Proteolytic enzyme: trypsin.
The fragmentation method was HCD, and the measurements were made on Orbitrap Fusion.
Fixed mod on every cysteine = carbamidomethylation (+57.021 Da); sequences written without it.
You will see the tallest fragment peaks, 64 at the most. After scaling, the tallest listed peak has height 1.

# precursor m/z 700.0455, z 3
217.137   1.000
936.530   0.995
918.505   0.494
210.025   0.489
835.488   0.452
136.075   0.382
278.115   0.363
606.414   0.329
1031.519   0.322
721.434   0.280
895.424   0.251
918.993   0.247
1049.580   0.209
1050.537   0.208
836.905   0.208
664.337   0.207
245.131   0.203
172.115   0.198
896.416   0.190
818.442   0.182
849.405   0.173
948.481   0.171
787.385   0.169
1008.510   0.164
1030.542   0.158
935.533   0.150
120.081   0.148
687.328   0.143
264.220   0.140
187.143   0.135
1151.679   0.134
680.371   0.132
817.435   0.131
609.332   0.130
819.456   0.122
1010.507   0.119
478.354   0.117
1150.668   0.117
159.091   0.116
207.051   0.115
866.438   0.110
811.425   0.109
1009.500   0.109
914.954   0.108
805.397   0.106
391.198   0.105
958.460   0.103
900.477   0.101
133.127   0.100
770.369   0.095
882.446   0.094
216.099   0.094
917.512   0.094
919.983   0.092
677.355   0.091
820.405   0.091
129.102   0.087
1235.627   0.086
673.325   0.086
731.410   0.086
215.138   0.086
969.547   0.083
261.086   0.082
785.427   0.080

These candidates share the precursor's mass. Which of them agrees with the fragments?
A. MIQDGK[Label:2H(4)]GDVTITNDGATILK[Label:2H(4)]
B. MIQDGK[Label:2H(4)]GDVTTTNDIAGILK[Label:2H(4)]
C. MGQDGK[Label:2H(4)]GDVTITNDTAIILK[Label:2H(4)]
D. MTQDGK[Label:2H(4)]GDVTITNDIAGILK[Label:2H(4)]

Result: A, MIQDGK[Label:2H(4)]GDVTITNDGATILK[Label:2H(4)].

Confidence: confident
Peak labels: 133.127 is y1-H2O, 187.143 is int. TI-CO, 215.138 is int. TI, 216.099 is int. TN, 217.137 is a2, 245.131 is b2, 264.220 is y2, 478.354 is y4, 606.414 is y6, 677.355 is b6, 721.434 is y7, 818.442 is y8-NH3, 835.488 is y8, 849.405 is b8, 918.505 is y9-H2O, 918.993 is y18-NH3++, 936.530 is y9, 948.481 is b9, 1031.519 is b10-H2O, 1150.668 is y11, 1151.679 is y11 isotope